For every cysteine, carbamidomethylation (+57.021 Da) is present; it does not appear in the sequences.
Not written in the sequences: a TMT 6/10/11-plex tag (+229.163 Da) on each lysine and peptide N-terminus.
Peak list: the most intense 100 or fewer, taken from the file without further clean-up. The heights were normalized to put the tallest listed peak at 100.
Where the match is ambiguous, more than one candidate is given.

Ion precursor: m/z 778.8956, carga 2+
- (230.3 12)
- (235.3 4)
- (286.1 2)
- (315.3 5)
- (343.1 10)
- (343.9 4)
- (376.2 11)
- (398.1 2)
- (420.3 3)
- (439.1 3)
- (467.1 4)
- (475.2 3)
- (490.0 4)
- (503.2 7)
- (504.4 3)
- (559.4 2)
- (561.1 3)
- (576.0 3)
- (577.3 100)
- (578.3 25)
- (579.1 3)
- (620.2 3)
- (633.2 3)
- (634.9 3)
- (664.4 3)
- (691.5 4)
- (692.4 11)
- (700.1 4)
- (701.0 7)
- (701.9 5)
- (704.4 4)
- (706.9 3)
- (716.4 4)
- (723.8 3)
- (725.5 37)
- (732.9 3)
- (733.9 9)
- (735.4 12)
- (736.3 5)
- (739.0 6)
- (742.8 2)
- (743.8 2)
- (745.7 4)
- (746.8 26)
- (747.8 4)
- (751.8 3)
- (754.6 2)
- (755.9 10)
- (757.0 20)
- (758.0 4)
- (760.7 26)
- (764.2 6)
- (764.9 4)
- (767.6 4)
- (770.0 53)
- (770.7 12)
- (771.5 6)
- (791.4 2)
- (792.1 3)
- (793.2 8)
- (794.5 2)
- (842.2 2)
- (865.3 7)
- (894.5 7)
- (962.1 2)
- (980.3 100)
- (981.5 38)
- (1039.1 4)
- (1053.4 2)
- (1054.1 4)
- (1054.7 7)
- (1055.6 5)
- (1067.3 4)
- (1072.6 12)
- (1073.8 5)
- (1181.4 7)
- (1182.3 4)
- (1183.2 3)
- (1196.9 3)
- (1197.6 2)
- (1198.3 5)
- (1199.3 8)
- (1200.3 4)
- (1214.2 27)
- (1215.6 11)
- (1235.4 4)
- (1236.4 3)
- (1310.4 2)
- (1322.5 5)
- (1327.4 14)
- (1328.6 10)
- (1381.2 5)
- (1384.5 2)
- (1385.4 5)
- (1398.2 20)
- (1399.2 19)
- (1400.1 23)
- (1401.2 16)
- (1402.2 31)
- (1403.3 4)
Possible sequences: {"LCCTTDSNK": "99%"}
Calculated monoisotopic mass: 1555.7740 Da
Error: +1.7 ppm
Intensity explained: 41%
Cleavages seen: 8 of 8
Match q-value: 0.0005
Protein match: High affinity cAMP-specific and IBMX-insensitive 3',5'-cyclic phosphodiesterase 8B (Pde8b, E9Q4S1)
Residues: 360-368
Taxon: Mus musculus
Explained peaks: y3 at 577.3; b6 at 980.3; precursor-H2O(2+) at 770.0; y8 at 1214.2; y3 M+1 at 578.3; precursor-NH3(2+) at 770.7; y1 at 376.2; y4 at 692.4; b1 at 343.1; b8 at 1181.4; b2 at 503.2; b5 at 865.3; y6 at 894.5; b4 at 764.2; a1 at 315.3; b7 at 1067.3; b8 M+1 at 1182.3; a2 at 475.2; y3-H2O at 559.4

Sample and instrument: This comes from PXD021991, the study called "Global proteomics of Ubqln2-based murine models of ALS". The study covers Homo sapiens and Mus musculus. The sample: material: hippocampus; tmt channels: Ubqln2 knockout and wild type littermates mixed; method: TMT10-plex SPS-MS3, Orbitrap Fusion; fraction: 7. The digesting enzyme was trypsin. Peptides were fragmented with CID. MS2 resolution: low (0.5 m/z tolerance).